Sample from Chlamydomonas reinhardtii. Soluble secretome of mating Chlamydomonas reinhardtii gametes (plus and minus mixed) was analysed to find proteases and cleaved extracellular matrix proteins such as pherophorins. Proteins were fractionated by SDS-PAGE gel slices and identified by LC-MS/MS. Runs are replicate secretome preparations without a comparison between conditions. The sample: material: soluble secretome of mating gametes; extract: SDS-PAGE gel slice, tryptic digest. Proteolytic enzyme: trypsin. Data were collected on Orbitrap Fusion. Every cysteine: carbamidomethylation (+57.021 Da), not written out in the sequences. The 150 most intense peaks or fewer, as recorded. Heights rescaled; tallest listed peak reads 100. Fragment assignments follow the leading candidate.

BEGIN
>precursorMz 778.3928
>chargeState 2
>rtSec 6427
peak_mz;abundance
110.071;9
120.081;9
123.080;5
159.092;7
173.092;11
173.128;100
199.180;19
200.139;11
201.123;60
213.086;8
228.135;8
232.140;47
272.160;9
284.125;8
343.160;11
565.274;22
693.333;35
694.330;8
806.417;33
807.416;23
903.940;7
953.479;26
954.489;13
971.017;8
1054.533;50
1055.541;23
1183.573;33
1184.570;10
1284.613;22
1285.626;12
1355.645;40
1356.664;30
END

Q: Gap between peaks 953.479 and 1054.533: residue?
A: Difference 101.054, in line with threonine (T) (residue mass 101.048).

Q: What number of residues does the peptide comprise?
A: 14 residues in total.

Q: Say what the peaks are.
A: 232.140 -> y(2) +GR, 565.274 -> y(5) +FAD, 693.333 -> y(6) +Q, 806.417 -> y(7) +I, 953.479 -> y(8) +F, 1054.533 -> y(9) +T, 1183.573 -> y(10) +E, 1284.613 -> y(11) +T, 1355.645 -> y(12) +A, 201.123 -> b(2) +TV, 272.160 -> b(3) +A, 173.128 -> a(2), 173.092 -> internal-AT, 120.081 -> imm(F), 694.330 -> y(6)+i, 807.416 -> y(7)+i, 954.489 -> y(8)+i, 1055.541 -> y(9)+i, 1184.570 -> y(10)+i, 1285.626 -> y(11)+i

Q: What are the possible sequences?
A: TVATETFIQFADGR - 0.99

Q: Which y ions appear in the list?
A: y2, y5, y6, y7, y8, y9, y10, y11 and y12.